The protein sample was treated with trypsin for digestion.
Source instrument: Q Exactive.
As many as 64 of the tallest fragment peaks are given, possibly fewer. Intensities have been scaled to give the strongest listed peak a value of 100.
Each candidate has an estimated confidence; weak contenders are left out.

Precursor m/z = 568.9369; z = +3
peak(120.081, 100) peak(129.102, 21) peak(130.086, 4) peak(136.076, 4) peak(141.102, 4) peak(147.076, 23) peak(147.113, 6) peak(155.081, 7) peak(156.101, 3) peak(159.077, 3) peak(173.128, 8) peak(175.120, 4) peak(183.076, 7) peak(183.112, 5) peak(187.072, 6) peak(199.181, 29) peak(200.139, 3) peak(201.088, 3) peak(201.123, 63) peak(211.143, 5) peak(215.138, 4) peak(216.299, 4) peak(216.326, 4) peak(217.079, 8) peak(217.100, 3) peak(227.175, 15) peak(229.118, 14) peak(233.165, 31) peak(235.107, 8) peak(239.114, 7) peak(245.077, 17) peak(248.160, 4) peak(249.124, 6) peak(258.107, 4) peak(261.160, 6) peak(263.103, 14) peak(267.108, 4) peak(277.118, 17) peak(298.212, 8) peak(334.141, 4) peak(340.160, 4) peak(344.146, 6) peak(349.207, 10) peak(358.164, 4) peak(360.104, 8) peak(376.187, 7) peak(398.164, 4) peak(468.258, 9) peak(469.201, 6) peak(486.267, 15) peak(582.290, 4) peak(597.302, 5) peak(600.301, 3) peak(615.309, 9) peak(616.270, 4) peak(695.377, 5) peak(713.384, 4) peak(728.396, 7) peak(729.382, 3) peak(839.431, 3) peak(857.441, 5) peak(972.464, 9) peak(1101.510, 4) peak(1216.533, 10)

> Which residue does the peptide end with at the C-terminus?
Lysine, K.

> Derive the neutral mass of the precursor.
1703.789 Da, i.e. (m/z − 1.00728) × 3.

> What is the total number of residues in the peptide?
Residues: 14.

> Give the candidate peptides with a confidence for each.
IFDIDEDELEHTTK 0.99

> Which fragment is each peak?
120.08	F immonium
129.10	y1-H2O
130.09	y1-NH3
147.11	y1
233.17	a2
248.16	y2
261.16	b2
340.16	HTT internal
344.15	DID internal
349.21	y3
358.16	IDE internal
360.10	DED internal
376.19	b3
468.26	y4-H2O
469.20	EHTT internal
486.27	y4
597.30	y5-H2O
615.31	y5
728.40	y6
839.43	y7-H2O
857.44	y7
972.46	y8
1101.51	y9
1216.53	y10

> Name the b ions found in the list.
b2 and b3.

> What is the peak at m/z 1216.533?
The ion y10 accounts for m/z 1216.533: the last 10 residues (DEDELEHTTK), charge 1+.